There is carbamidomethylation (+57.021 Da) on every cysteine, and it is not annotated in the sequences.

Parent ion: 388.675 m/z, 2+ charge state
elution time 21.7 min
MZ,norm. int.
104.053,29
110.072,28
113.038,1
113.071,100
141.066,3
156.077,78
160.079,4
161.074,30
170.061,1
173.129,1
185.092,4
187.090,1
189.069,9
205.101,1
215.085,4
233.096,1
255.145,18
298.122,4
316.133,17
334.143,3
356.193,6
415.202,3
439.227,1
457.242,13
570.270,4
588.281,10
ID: GMMTTVH 99%
Formula: C31H53N9O10S2
Intensity explained: 67%
Bond coverage: 5 of 6
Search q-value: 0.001
Neutral mass: 775.335 Da
Peptide ends: one end was not made by the enzyme
Fragment annotation:
m/z 104.05: immonium M
m/z 110.07: immonium H
m/z 156.08: y1+
m/z 161.07: a2+
m/z 189.07: b2+
m/z 205.10: int. MT-CO
m/z 215.09: int. MT-H2O
m/z 233.10: int. MT
m/z 255.15: y2+
m/z 316.13: int. MTT-H2O
m/z 334.14: int. MTT
m/z 356.19: y3+
m/z 439.23: y4-H2O+
m/z 457.24: y4+
m/z 570.27: y5-H2O+
m/z 588.28: y5+

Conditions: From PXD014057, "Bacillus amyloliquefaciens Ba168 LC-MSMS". The material is from Bacillus amyloliquefaciens. Culture supernatant proteins precipitated with ammonium sulfate, FASP digestion with trypsin, C18 desalting; nanoLC-MS/MS on C18 (60 min gradient) with Q Exactive, positive mode, data-dependent top10 HCD. Conditions of this sample: strain: Ba168 (CGMCC 6462); material: culture supernatant proteins; medium: inorganic nitrogen medium (glucose, ammonium sulfate); time: 72 h; extract: ammonium sulfate precipitate, tryptic digest. Protease used: trypsin. Spectrometer: Q Exactive.